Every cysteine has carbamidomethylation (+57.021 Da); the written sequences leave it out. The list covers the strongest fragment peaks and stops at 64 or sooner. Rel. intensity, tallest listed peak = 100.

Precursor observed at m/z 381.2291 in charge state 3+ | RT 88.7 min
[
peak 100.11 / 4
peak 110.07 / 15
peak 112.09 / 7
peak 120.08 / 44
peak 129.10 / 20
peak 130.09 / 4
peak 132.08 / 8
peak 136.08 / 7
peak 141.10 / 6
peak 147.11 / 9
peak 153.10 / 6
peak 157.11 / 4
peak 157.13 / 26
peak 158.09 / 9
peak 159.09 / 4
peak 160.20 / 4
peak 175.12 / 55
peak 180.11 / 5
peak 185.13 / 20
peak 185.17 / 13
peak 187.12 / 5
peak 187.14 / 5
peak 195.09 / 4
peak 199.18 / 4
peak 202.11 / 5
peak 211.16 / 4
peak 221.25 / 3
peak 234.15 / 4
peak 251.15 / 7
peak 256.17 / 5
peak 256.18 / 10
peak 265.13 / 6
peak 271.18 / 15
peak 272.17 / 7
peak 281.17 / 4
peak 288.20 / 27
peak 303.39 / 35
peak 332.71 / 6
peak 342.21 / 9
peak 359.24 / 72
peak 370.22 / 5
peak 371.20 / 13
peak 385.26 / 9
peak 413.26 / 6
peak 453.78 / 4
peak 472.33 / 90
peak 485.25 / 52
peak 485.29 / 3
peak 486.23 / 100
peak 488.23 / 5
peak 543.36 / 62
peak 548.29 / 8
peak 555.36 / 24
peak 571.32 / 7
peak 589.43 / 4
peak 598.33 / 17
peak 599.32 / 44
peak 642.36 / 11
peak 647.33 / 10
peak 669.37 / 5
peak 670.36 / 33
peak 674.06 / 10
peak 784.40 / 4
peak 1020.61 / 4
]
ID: RVN[Deamidated]DIALAIR
Probability correct: 98%
PTMs: deamidation on N3
Theoretical neutral mass: 1140.6615 Da
Intensity explained: 60%
Bonds covered: 8 of 9
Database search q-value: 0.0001
Protein: Cytochrome c oxidase subunit 5A, mitochondrial (COX5A, Q94514)
Organism: Drosophila melanogaster
Order not shown by the fragments: R1-V2
Fragment ions:
| m/z | ion |
|---|---|
| 175.12 | y1 |
| 288.20 | y2 |
| 359.24 | y3 |
| 472.33 | y4 |
| 543.36 | y5 |
| 256.18 | b2 |
| 371.20 | b3 |
| 486.23 | b4 |
| 599.32 | b5 |
| 670.36 | b6 |
| 157.11 | y1-H2O |
| 158.09 | y1-NH3 |
| 271.18 | y2-NH3 |
| 342.21 | y3-NH3 |
| 571.32 | a5 |
| 642.36 | a6 |
| 157.13 | internal IA-CO |
| 185.13 | internal IA |
| 256.17 | internal ALA |
| 112.09 | R-NH3 immonium |

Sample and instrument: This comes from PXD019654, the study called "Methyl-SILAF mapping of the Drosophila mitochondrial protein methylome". The sample derives from Drosophila melanogaster. Protease: trypsin. Peptides were fragmented with HCD.